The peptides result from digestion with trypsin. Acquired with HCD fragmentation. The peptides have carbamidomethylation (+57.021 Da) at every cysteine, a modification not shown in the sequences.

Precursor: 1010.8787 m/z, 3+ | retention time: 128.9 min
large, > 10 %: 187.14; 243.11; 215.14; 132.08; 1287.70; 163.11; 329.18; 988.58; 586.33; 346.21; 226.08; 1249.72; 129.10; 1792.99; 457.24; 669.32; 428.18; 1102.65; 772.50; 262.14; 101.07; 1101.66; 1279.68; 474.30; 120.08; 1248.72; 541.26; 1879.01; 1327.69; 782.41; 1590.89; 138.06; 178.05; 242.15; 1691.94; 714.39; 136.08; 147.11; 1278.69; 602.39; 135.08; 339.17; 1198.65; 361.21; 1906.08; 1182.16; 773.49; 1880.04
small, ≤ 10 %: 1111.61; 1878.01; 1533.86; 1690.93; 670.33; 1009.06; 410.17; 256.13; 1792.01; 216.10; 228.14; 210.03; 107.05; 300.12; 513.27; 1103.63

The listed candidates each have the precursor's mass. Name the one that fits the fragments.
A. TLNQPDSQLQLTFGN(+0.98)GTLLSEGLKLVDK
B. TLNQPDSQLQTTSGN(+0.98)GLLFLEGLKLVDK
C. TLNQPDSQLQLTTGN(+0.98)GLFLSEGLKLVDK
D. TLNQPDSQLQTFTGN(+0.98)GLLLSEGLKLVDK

Answer: C
The counts of b and y ions that match are 16 for A, 12 for B, 19 for C and 14 for D.

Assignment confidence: 0.85
Labelled peaks: 187.14 is a2, 243.11 is internal-NQ, 215.14 is b2, 1287.70 is y24^2, 329.18 is b3, 988.58 is y9, 1249.72 is y11 iso1, 129.10 is y1-H2O, 1792.99 is y17, 457.24 is b4, 669.32 is b6, 428.18 is internal-QPDS, 772.50 is y7, 262.14 is y2, 101.07 is imm Q, 1101.66 is y10, 474.30 is y4, 120.08 is imm F, 1248.72 is y11, 541.26 is internal-PDSQL, 1590.89 is y15, 242.15 is internal-QL, 1691.94 is y16, 147.11 is y1, 1278.69 is y24-H2O^2, 602.39 is y5, 361.21 is y3, 1906.08 is y18, 1533.86 is y14, 1009.06 is y19-NH3^2, 216.10 is internal-SQ, 228.14 is internal-LN, 300.12 is internal-PDS